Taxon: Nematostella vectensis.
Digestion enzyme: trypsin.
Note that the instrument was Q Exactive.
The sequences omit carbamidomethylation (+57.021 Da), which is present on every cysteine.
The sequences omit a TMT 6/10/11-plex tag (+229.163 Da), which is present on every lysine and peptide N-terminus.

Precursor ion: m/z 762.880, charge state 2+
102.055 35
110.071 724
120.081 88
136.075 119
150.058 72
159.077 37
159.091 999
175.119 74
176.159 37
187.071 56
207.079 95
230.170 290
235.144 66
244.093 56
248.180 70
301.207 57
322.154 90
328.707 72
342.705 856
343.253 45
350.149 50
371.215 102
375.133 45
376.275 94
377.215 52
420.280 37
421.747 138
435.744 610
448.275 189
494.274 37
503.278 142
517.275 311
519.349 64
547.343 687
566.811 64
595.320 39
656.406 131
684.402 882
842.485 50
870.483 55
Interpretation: AFVHWYVGEGM, 99%
Modified residues: only the fixed ones | Matched intensity: 77% | Bonds covered: 10 of 10 | Residues the ladder does not order: none
Peak annotations:
102.055 35 immonium E
110.071 724 immonium H
120.081 88 immonium F
136.075 119 immonium Y
150.058 72 y1
159.077 37 int. GE-28
159.091 999 immonium W
175.119 74 unknown
176.159 37 unknown
187.071 56 int. GE
207.079 95 y2
230.170 290 cleaved tag
235.144 66 unknown
244.093 56 int. GEG
248.180 70 unknown
301.207 57 b1
322.154 90 int. WY-28
328.707 72 unknown
342.705 856 unknown
343.253 45 unknown
350.149 50 int. WY
371.215 102 unknown
375.133 45 y4-18
376.275 94 unknown
377.215 52 unknown
420.280 37 a2
421.747 138 unknown
435.744 610 b5^2
448.275 189 b2
494.274 37 unknown
503.278 142 unknown
517.275 311 b6^2
519.349 64 a3
547.343 687 b3
566.811 64 b7^2
595.320 39 b8^2
656.406 131 a4
684.402 882 b4
842.485 50 a5
870.483 55 b5